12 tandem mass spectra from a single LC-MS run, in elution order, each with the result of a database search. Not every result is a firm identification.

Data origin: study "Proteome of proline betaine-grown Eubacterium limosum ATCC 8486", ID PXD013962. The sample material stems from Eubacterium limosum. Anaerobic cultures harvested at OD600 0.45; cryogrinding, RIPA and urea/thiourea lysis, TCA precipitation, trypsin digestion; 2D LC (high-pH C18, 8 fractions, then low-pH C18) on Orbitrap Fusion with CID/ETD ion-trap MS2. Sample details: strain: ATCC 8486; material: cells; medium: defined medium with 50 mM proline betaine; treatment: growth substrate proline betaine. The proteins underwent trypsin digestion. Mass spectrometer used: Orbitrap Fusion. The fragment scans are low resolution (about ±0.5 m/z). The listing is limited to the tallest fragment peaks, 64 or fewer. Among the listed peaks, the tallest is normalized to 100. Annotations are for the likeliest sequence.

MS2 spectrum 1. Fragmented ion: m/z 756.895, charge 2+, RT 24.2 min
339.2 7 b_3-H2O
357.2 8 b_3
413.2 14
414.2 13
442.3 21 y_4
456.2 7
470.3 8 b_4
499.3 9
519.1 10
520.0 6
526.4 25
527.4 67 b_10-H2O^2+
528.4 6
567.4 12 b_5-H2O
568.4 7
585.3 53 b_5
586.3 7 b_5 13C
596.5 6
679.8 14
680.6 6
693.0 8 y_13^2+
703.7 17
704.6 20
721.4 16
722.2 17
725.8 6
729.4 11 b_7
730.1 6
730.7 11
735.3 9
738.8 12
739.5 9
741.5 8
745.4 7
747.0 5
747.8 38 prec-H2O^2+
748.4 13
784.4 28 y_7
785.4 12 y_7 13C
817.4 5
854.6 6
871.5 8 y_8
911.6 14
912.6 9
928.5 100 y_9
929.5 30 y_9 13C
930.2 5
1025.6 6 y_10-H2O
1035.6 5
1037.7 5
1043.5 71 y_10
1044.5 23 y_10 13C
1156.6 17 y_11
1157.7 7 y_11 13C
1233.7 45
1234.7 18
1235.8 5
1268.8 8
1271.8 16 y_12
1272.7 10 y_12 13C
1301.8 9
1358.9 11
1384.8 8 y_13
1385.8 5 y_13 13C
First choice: KLDIN[+0.9840]GSPMNPVAR (confident, 99%)

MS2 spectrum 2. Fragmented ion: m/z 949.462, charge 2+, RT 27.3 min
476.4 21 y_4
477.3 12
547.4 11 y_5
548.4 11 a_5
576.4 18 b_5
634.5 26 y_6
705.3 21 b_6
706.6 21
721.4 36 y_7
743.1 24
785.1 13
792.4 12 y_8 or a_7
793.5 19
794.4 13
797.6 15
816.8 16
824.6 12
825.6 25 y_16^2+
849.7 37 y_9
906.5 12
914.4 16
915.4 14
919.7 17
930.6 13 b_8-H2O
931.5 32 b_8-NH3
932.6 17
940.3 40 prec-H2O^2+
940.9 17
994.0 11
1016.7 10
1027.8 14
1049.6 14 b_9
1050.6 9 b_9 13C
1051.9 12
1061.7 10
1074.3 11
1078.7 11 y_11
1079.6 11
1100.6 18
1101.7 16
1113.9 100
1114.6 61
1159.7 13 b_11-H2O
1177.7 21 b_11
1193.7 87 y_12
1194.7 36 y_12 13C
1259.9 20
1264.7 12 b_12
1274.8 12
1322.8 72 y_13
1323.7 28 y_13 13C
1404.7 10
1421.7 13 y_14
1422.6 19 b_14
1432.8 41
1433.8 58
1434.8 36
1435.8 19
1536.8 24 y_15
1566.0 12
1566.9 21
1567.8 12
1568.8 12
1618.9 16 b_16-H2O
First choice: TFIDVEN[+0.9840]QTGASSATISR (possible, 60%); alternatively TFIDVENQ[+0.9840]TGASSATISR (unlikely, 35%)
The site of the modification is ambiguous.

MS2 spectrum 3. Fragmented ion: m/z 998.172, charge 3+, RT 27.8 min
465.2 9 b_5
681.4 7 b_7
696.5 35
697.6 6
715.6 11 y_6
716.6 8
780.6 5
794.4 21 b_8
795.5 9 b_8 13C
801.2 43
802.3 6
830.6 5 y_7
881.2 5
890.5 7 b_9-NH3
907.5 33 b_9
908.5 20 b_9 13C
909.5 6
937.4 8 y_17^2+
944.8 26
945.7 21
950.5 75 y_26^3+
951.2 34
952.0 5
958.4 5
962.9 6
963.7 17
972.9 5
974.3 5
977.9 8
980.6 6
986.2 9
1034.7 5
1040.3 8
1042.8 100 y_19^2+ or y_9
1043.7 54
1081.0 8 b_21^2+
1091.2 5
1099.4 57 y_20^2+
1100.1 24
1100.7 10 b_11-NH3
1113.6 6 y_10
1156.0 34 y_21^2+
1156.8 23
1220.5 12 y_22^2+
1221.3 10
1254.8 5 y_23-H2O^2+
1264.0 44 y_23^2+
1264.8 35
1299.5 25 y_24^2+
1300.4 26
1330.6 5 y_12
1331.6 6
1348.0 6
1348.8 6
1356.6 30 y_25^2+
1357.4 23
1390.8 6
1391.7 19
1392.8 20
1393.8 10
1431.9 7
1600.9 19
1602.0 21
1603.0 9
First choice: AAHNASEILPLNSIQTGC[+57.0215]APDDKEAVIR picked at isotope +2 (probable, 85%); alternatively AAHNASEILPLN[+0.9840]SIQTGC[+57.0215]APDDKEAVIR picked at isotope +1 (unlikely, 5%); alternatively AAHNASEILPLNSIQ[+0.9840]TGC[+57.0215]APDDKEAVIR picked at isotope +1 (unlikely, 5%)
Either deamidation, or the instrument picked a heavier isotope.

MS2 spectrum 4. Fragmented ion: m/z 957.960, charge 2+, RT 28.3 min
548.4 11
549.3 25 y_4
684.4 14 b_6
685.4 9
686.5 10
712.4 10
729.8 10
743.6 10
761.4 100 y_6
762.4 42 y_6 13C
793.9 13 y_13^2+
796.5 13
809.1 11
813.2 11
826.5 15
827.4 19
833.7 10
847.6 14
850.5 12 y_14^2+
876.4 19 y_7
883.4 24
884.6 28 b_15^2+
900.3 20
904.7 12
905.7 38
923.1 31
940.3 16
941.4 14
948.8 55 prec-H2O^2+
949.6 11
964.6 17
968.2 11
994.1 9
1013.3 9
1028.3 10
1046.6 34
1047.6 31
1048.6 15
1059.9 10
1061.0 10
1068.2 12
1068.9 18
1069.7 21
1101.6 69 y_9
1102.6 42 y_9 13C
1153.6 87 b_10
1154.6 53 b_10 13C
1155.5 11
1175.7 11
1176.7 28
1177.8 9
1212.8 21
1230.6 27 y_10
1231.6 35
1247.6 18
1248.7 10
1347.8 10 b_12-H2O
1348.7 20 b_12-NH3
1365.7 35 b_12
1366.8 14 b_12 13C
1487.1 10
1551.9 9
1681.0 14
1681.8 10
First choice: DVIENIEPKDPDWESK picked at isotope +1 (confident, 99%)

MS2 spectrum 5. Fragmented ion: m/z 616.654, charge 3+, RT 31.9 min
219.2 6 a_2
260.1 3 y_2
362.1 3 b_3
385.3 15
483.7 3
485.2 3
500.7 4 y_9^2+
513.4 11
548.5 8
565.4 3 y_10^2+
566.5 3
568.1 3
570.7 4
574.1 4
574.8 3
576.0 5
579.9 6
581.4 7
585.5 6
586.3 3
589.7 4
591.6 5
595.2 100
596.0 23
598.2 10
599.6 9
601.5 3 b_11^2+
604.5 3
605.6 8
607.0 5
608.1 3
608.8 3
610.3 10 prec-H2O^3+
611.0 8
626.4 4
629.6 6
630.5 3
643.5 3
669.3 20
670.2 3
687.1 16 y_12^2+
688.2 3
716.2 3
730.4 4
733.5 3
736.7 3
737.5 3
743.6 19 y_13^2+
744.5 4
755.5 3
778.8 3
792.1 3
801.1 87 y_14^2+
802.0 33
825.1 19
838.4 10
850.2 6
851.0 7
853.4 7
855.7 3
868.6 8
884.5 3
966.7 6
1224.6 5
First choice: M[+15.9949]VDLDQEAAVLKEELK picked at isotope +1 (confident, 99%)

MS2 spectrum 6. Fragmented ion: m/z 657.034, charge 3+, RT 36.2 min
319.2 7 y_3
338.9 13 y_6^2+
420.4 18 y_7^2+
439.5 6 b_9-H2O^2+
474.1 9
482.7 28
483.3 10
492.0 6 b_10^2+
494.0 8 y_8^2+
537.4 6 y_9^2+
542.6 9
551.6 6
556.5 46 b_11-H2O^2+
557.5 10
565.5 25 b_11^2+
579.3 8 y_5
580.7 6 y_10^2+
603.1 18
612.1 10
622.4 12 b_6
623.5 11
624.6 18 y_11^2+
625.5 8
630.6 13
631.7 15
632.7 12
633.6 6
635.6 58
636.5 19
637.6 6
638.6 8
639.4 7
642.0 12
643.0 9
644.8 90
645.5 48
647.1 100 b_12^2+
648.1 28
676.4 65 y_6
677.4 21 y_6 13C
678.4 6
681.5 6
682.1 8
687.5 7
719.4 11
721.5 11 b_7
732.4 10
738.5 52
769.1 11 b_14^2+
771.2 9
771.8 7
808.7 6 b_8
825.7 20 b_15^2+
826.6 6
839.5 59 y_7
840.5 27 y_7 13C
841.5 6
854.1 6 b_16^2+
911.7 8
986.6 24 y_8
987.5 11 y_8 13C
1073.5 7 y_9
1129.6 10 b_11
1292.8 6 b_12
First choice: KGLPLLVSSSFYPFLGDK picked at isotope +1 (confident, 99%)

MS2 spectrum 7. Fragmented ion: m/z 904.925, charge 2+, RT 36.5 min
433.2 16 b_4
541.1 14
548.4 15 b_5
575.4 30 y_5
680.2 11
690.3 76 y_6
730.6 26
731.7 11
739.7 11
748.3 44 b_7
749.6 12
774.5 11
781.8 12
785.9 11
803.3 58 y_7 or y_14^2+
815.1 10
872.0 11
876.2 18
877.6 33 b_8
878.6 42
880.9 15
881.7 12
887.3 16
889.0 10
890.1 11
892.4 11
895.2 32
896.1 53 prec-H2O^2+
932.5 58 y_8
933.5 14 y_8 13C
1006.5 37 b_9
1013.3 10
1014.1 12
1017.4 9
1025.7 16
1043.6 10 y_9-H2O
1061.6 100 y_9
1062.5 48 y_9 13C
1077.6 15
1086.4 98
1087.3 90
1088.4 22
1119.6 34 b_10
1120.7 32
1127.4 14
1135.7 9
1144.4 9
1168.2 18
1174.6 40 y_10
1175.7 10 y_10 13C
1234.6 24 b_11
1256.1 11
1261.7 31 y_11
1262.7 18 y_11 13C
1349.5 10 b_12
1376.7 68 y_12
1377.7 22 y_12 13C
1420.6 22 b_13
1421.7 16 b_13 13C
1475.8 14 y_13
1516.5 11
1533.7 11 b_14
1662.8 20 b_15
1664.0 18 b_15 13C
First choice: GFEVN[+0.9840]SLEELDDALEK (confident, 98%)

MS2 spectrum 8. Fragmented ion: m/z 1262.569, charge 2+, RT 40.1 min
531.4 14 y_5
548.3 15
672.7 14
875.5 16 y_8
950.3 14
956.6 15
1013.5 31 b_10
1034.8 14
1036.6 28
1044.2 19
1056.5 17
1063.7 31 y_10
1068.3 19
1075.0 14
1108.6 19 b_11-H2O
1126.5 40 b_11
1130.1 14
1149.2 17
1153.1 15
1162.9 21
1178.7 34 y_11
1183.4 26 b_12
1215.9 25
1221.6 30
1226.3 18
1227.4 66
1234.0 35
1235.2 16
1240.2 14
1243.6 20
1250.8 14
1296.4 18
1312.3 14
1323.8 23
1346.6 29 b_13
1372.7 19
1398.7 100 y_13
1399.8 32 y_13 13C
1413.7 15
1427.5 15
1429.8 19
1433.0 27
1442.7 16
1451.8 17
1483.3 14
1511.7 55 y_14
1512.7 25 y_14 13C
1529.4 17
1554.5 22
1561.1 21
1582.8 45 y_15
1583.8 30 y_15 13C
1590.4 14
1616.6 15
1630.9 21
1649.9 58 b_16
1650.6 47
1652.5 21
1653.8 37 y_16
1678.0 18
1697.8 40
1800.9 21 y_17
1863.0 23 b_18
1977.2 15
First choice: YSEAAN[+0.9840]SFAALGYDGMNVMAEAIK (likely, 75%)

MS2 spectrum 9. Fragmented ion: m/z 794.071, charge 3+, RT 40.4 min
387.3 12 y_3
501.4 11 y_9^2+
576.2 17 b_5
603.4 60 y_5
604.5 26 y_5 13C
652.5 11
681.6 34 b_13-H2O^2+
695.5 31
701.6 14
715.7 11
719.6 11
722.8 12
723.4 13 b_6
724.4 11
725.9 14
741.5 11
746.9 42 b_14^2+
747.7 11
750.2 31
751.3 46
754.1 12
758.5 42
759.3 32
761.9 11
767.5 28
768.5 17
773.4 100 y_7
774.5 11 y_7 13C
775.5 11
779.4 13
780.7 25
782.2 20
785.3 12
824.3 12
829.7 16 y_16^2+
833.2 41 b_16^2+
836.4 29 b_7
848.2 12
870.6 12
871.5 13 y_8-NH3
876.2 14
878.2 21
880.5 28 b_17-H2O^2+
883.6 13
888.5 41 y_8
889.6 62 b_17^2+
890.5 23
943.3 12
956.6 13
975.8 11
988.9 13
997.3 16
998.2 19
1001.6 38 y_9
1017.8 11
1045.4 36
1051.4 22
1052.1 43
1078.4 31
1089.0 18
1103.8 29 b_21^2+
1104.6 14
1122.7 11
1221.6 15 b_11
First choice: DYPAEFIQTGVSAIDGLN[+0.9840]TLVR (probable, 95%)

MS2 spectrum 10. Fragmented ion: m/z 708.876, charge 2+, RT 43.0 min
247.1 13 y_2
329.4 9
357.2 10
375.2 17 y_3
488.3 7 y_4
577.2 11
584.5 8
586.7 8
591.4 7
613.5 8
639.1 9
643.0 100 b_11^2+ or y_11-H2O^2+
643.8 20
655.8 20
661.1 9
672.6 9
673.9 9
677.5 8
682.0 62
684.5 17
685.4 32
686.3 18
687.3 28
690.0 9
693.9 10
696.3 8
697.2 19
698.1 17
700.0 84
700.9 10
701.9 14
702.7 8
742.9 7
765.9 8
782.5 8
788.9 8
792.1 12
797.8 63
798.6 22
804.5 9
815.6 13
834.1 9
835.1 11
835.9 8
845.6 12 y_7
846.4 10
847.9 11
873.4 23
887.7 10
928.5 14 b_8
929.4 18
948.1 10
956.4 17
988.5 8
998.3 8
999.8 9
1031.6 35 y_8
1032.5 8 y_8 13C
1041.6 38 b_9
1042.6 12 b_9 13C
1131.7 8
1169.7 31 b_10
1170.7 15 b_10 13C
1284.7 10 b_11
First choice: IGDVWDEILKDL picked at isotope +1 (confident, 99%)

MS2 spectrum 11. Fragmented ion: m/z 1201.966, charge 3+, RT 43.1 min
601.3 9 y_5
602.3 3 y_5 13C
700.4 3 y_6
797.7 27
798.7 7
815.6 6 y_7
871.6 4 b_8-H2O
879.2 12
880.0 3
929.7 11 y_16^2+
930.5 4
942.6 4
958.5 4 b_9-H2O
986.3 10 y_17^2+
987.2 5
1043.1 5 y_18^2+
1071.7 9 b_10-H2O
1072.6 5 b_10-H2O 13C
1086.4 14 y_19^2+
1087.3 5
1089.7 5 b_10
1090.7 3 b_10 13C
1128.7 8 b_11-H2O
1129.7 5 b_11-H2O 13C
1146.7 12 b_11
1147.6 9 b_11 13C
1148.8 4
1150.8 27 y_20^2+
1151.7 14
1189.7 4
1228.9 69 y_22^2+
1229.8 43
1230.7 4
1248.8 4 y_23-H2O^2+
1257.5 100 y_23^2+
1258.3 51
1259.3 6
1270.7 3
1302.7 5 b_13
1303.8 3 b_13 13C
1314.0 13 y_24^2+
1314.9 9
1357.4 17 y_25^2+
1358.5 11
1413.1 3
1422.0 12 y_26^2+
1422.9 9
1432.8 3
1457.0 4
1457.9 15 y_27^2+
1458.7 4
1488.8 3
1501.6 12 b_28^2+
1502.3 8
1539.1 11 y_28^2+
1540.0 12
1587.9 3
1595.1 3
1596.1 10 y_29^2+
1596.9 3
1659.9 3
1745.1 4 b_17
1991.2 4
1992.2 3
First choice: VSLILYAESLGGVESLITYPMLQ[+0.9840]THADVPESIR picked at isotope +1 (likely, 70%); alternatively VSLILYAESLGGVESLITYPMLQTHADVPESIR picked at isotope +2 (unlikely, 20%)
Either deamidation, or the instrument picked a heavier isotope.

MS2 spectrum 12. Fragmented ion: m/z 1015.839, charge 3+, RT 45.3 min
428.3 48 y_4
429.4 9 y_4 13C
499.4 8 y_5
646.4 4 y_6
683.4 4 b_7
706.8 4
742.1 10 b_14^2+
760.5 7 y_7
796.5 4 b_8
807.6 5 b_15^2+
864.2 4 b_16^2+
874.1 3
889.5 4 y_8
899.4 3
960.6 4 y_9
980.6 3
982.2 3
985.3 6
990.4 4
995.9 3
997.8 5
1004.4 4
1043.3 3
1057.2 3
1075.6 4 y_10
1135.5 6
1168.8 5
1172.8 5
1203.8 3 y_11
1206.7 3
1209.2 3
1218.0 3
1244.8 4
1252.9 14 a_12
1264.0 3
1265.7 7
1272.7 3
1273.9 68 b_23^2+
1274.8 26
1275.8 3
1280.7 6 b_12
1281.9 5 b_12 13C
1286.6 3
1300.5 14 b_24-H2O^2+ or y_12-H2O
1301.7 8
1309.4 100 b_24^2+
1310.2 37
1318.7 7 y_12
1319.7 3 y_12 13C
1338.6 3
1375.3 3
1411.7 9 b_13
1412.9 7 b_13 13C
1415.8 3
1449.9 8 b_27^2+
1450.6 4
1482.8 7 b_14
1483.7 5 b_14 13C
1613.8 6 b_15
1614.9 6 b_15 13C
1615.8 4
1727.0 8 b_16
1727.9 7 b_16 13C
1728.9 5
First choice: ILGEAQALQDQLMAMIDQDAENFAPLAK picked at isotope +1 (probable, 95%)